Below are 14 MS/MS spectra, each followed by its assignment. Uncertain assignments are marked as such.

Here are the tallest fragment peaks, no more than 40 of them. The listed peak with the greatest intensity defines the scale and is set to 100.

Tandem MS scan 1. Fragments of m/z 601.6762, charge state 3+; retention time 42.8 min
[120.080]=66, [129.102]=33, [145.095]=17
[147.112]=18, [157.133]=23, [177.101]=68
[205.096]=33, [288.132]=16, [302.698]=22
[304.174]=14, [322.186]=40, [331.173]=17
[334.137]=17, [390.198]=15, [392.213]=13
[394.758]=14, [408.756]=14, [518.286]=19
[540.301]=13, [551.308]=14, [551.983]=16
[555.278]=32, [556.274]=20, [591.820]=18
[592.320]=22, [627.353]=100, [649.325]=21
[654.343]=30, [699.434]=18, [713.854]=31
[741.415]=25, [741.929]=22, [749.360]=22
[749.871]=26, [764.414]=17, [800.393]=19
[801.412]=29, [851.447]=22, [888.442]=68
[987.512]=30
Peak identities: imm(F) at 120.080; y_1-H2O at 129.102; y_1 at 147.112; a_2 at 157.133; b_3-H2O at 304.174; b_3 at 322.186; y_4 at 392.213; b_8 2+ at 408.756; y_15 3+ at 540.301; y_5 at 555.278; y_11-NH3 2+ at 591.820; y_11-NH3 2+ isotope at 592.320; y_6 at 654.343; b_7-H2O at 699.434; y_14 2+ at 741.415; y_7 at 801.412; y_8 at 888.442; y_9 at 987.512
Suggested sequence: AIHPGKLVVSFVYGSTK [99%]
Backbone bonds with an ion: 9 of 16; From protein: Acetyl-CoA hydrolase (acer-1, Q18599); Measured neutral mass: 1802.007 Da; Order not shown by the fragments: A1-I2, P4-V8, G14-T16

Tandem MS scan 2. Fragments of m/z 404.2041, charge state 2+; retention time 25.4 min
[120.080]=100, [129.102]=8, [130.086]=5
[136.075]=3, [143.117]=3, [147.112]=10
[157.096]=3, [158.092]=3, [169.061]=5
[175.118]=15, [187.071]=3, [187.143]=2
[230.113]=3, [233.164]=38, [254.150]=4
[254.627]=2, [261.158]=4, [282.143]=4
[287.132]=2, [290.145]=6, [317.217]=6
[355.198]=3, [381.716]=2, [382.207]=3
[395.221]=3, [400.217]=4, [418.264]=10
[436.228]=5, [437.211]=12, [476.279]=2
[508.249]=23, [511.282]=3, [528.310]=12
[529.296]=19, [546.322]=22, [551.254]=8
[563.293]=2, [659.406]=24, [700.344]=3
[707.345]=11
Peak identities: imm(F) at 120.080; y_1-NH3 at 158.092; b_2-H2O at 169.061; y_1 at 175.118; b_2 at 187.071; y_4 2+ at 254.627; b_3-H2O at 282.143; y_2 at 290.145; y_3 at 437.211; y_4 at 508.249
Suggested sequence: EGIAFDR [99%]
Backbone bonds with an ion: 5 of 6; From protein: Bromodomain adjacent to zinc finger domain protein 1A (athp-2, Q9N5L9); Measured neutral mass: 806.394 Da; Order not shown by the fragments: E1-G2

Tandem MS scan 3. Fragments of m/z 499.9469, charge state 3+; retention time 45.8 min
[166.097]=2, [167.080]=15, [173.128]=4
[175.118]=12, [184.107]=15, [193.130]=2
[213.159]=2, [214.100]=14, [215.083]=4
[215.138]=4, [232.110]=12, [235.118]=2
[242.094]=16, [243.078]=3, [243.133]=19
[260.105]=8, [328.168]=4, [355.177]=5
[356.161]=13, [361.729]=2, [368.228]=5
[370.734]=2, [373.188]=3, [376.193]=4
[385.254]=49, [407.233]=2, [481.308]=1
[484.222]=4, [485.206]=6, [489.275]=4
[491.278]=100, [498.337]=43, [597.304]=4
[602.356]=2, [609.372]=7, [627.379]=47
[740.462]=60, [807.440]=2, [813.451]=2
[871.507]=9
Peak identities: y_1 at 175.118; b_2 at 213.159; y_3 at 376.193; y_7 2+ at 407.233; y_4 at 489.275; y_5 at 602.356; y_7 at 813.451
Suggested sequence: VLLEETPNLLNSR [90%]
Backbone bonds with an ion: 6 of 12; From protein: ANK_REP_REGION domain-containing protein (CELE_F26F4.12, Q95QI6); Measured neutral mass: 1496.819 Da; Order not shown by the fragments: V1-L2, L3-T6, P7-N8, N11-S12

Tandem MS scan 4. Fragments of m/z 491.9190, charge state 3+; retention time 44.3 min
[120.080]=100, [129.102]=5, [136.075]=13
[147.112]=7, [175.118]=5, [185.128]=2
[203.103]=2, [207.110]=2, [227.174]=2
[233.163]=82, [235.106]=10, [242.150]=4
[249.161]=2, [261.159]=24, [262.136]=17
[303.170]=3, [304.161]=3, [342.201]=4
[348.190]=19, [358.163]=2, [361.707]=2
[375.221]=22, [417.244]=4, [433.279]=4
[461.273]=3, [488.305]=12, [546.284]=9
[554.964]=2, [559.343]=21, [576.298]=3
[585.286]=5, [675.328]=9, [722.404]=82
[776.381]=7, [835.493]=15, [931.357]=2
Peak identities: y_1 at 175.118; b_2 at 242.150; y_2 at 304.161; y_3 at 417.244; y_4 at 546.284; b_5 at 585.286; y_5 at 675.328; y_6 at 776.381
Suggested sequence: LQVDEITEEIER [90%]
Backbone bonds with an ion: 8 of 11; From protein: Transcription termination factor 2 (CELE_T23H2.3, P91494); Measured neutral mass: 1472.735 Da; Order not shown by the fragments: L1-Q2, V3-E5

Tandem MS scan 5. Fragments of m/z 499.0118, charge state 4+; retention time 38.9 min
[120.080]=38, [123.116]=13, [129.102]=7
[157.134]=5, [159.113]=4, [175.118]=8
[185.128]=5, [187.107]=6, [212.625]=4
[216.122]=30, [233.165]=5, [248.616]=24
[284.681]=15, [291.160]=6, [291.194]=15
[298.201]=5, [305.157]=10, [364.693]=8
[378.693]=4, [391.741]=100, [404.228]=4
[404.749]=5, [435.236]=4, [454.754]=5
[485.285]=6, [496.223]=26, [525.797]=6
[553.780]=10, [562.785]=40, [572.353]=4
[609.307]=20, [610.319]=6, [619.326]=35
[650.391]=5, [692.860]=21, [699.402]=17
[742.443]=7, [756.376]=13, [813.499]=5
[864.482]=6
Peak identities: imm(F) at 120.080; y_1 at 175.118; b_4 2+ at 248.616; b_5 2+ at 305.157; b_6 2+ at 378.693; y_6 2+ at 404.228; b_7 2+ at 435.236; y_7 2+ at 454.754; b_4 at 496.223; y_9-H2O 2+ at 553.780; y_9 2+ at 562.785; b_5 at 609.307; y_10-H2O 2+ at 610.319; y_10 2+ at 619.326; y_11 2+ at 692.860; b_6 at 756.376
Suggested sequence: SRHDIFLESTFSEIRR [90%]
Backbone bonds with an ion: 7 of 15; From protein: Rad60/SUMO-like domain-containing protein (CELE_T04A8.8, Q22144); Measured neutral mass: 1992.018 Da; Order not shown by the fragments: S1-D4, E8-S9, F11-R15

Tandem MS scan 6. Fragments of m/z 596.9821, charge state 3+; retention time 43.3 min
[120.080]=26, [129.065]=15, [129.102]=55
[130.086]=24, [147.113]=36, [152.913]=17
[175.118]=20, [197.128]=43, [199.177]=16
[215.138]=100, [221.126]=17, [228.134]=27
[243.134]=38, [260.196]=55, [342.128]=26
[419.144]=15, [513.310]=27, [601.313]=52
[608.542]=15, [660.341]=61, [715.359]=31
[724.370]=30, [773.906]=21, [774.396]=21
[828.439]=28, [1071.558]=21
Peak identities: imm(F) at 120.080; y_1-H2O at 129.102; y_1-NH3 at 130.086; y_1 at 147.113; a_2 at 215.138; internal VQ at 228.134; b_2 at 243.134; y_2 at 260.196; internal PED at 342.128; y_5 at 601.313; y_11 2+ at 660.341; y_6 at 715.359; y_12 2+ at 724.370; y_13 2+ at 773.906; y_7 at 828.439; y_9 at 1071.558
Suggested sequence: EIVQTFDKLNPEDLK [99%]
Backbone bonds with an ion: 9 of 14; From protein: ANK_REP_REGION domain-containing protein (mlt-4, G5EBJ4); Measured neutral mass: 1787.924 Da; Order not shown by the fragments: E1-I2, T5-F6, D7-K8, P11-D13

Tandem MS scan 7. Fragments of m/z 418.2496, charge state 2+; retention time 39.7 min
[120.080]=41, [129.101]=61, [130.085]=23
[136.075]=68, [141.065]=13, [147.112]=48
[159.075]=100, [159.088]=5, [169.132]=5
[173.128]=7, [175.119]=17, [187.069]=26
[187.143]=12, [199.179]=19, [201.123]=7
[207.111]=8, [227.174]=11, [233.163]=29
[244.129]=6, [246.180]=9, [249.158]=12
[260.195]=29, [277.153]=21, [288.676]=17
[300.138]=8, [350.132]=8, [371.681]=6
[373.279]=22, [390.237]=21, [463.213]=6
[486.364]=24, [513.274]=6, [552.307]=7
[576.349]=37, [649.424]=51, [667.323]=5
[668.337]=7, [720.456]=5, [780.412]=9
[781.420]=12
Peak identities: y_1-H2O at 129.101; y_1-NH3 at 130.085; imm(Y) at 136.075; y_1 at 147.112; a_2 at 159.075; b_2 at 187.069; internal LL-CO at 199.179; internal LL at 227.174; internal YL-CO at 249.158; y_2 at 260.195; internal YL at 277.153; b_3 at 350.132; y_3 at 373.279; internal YLL at 390.237; b_4 at 463.213; y_4 at 486.364; y_5 at 649.424
Suggested sequence: GEYLLLK [60%] / DAYLLLK [10%] / DAYLLIK [10%]
Measured neutral mass: 834.485 Da

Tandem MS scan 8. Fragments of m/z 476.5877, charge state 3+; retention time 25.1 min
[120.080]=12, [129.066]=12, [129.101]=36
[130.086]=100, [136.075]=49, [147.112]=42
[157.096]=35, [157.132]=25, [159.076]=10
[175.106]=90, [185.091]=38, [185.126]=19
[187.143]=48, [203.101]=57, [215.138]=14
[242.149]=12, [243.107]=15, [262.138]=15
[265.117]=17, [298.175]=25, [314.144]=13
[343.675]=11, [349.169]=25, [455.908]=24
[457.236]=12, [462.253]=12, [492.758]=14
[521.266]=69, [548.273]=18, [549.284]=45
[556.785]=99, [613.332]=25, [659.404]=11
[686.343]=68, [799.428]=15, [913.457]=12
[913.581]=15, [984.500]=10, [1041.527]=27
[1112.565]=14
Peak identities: internal AG at 129.066; y_1-H2O at 129.101; y_1-NH3 at 130.086; y_1 at 147.112; internal LA-CO at 157.132; a_2 at 175.106; b_2-H2O at 185.091; internal LA at 185.126; internal TL-CO at 187.143; b_2 at 203.101; internal TL at 215.138; internal LAG at 242.149; internal GAN at 243.107; y_2 at 262.138; b_3-H2O at 298.175; internal AGAN at 314.144; y_6 2+ at 343.675; y_3 at 349.169; y_8 2+ at 457.236; y_4 at 462.253; y_9 2+ at 492.758; y_10 2+ at 521.266; y_11-NH3 2+ at 548.273; y_5 at 549.284; y_11 2+ at 556.785; y_12 2+ at 613.332; y_6 at 686.343; y_7 at 799.428; y_9 at 984.500; y_10 at 1041.527; y_11 at 1112.565
Suggested sequence: TTLAGANIHSISDK [99%]
Backbone bonds with an ion: 12 of 13; From protein: COP9 signalosome complex subunit 1 (csn-1, Q9GS00); Measured neutral mass: 1426.741 Da; Order not shown by the fragments: none

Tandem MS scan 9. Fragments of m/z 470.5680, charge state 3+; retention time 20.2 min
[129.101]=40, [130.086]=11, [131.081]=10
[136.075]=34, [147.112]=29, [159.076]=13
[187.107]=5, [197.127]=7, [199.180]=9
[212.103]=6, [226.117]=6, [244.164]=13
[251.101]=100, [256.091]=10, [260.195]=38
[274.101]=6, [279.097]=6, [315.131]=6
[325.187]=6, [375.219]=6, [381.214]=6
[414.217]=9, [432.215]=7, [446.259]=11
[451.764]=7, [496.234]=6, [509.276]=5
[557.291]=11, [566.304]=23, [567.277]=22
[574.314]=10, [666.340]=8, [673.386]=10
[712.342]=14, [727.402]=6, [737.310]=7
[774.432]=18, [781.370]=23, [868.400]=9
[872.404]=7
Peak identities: y_1-H2O at 129.101; y_1-NH3 at 130.086; imm(Y) at 136.075; y_1 at 147.112; a_2 at 251.101; y_2 at 260.195; b_2 at 279.097; y_3 at 375.219; y_4 at 446.259; y_8 2+ at 451.764; y_9 2+ at 509.276; y_5-NH3 at 557.291; y_10 2+ at 566.304; y_5 at 574.314; y_6 at 673.386; b_6 at 737.310; y_7 at 774.432
Suggested sequence: DYNDKTVQADIK [99%]
Backbone bonds with an ion: 10 of 11; From protein: Heat shock 70 kDa protein C (hsp-3, P27420); Measured neutral mass: 1408.682 Da; Order not shown by the fragments: D1-Y2

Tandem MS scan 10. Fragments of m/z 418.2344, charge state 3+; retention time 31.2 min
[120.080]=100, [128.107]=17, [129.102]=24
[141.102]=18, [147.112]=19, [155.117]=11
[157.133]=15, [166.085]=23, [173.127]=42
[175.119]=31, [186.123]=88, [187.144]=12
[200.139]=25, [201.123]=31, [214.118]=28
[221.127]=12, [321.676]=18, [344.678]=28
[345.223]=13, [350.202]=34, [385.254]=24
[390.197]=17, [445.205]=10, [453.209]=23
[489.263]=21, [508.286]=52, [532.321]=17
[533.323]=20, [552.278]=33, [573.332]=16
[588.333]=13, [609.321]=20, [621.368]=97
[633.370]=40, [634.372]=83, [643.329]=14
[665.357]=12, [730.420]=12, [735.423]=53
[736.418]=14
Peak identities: y_1-H2O at 129.102; y_1 at 147.112; y_3 at 390.197; b_4 at 453.209; y_4 at 489.263; b_5 at 552.278; y_5 at 588.333; b_6 at 665.357
Suggested sequence: DSHLVIVVDQK [90%]
Backbone bonds with an ion: 6 of 10; From protein: TBC1 domain family member 15 (tbc-14, A0A164D380); Measured neutral mass: 1251.681 Da; Order not shown by the fragments: D1-L4, D9-Q10

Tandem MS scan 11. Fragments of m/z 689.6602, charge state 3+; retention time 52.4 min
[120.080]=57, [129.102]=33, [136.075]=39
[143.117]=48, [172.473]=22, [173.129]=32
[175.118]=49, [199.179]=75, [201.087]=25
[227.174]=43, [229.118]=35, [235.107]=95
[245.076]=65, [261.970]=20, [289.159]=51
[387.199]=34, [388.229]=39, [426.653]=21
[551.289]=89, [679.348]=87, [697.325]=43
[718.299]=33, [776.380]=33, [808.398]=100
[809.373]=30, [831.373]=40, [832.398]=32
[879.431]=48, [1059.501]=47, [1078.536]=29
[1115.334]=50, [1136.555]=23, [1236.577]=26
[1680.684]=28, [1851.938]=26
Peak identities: imm(Y) at 136.075; y_1 at 175.118; a_2 at 199.179; internal EA at 201.087; b_2 at 227.174; internal LD at 229.118; internal DE at 245.076; y_2 at 289.159; y_3 at 388.229; y_4 at 551.289; y_5 at 679.348; y_6 at 808.398; y_7 at 879.431; b_9 at 1059.501; y_10 at 1236.577
Suggested sequence: LLLDC[Carbamidomethyl]SEIDEAEQYVNR [99%]
Backbone bonds with an ion: 10 of 16; From protein: COP9 signalosome complex subunit 4 (csn-4, Q9N359); Measured neutral mass: 2065.959 Da; Order not shown by the fragments: L3-E7, I8-D9

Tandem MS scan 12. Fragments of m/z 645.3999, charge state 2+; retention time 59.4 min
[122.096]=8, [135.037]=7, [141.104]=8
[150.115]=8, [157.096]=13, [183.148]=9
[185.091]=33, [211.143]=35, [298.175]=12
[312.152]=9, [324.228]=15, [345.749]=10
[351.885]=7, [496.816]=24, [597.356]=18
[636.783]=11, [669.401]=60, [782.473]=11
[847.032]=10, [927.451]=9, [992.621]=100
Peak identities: a_2 at 157.096; internal PI-CO at 183.148; b_2 at 185.091; internal PI at 211.143; b_3 at 298.175; internal IPL at 324.228; y_9 2+ at 496.816; y_6 at 669.401; y_9 at 992.621
Suggested sequence: SPIPLIPNIIGR [90%]
Backbone bonds with an ion: 3 of 11; From protein: Innexin (inx-15, O61786); Measured neutral mass: 1288.785 Da; Order not shown by the fragments: S1-P2, P4-I6, P7-R12

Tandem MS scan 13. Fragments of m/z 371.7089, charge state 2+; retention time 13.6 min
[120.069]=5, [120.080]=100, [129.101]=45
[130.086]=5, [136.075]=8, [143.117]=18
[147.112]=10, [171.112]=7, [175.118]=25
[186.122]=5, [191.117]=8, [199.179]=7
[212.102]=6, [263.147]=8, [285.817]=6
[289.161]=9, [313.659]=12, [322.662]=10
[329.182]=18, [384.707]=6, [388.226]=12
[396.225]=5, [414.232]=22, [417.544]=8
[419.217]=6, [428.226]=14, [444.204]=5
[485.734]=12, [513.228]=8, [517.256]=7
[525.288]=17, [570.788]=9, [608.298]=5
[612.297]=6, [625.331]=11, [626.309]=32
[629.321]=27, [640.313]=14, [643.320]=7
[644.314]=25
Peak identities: a_2 at 143.117; b_2 at 171.112; y_3 at 329.182; b_4-H2O at 396.225; b_4 at 414.232; y_4 at 444.204; b_6-NH3 at 608.298; y_6-NH3 at 612.297; b_6 at 625.331; y_6 at 629.321
Suggested sequence: LGKDPNV [99%]
Backbone bonds with an ion: 5 of 6; From protein: Tropomodulin (unc-94, O01479); Measured neutral mass: 741.403 Da; Order not shown by the fragments: P5-N6

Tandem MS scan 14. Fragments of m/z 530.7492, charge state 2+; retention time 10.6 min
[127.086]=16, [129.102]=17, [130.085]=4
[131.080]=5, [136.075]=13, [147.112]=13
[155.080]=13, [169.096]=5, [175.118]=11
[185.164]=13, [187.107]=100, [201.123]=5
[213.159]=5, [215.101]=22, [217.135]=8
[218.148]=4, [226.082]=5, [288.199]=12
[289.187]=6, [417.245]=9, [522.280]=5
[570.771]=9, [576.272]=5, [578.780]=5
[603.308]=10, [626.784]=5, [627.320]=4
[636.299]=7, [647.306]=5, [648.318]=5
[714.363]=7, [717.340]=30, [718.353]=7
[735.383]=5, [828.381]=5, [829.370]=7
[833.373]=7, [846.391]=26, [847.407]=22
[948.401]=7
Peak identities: y_1-H2O at 129.102; y_1-NH3 at 130.085; y_1 at 147.112; a_2 at 187.107; y_2-NH3 at 201.123; b_2 at 215.101; y_2 at 218.148; y_3 at 289.187; y_4 at 417.245; y_6 at 603.308; y_7 at 717.340; y_8-H2O at 828.381; y_8-NH3 at 829.370; y_8 at 846.391
Suggested sequence: DVENADQAAK [99%]
Backbone bonds with an ion: 7 of 9; From protein: HoloCentric chromosome binding Protein (hcp-1, O76447); Measured neutral mass: 1059.484 Da; Order not shown by the fragments: D1-V2, A5-D6

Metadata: The sample analysed here came from Caenorhabditis elegans. The sample: material: embryos; treatment: heat stress (26 °C); extract: GFP-Trap immunoprecipitation. Protease: trypsin. MS instrument: Orbitrap Exploris 480 | fragmentation: HCD.